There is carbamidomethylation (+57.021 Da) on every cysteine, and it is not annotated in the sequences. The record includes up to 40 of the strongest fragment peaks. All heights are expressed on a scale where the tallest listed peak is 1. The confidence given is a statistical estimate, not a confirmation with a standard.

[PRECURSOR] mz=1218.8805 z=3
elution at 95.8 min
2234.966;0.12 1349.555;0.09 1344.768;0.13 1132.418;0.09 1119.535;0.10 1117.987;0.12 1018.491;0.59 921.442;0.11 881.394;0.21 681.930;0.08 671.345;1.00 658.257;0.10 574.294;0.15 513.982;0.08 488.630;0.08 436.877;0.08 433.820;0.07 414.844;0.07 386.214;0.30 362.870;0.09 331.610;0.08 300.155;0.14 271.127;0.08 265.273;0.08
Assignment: DALFSSLSNNSSPTPSSGSGPPSNCSTPSYPSTPNR, probability 60%
Precursor neutral mass: 3653.620 Da
Fragment ions: 671.35 -> y6 | 1018.49 -> y9 | 386.21 -> y3 | 881.39 -> y16^2+ | 574.29 -> y5 | 300.16 -> b3 | 921.44 -> y8 | 1119.54 -> y10

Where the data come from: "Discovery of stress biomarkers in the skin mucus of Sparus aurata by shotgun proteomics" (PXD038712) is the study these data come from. The sample was sourced from Sparus aurata. The sample: material: skin mucus; treatment: hypoxia. Enzyme used for proteolysis: trypsin. What were the spectra measured on? Q Exactive.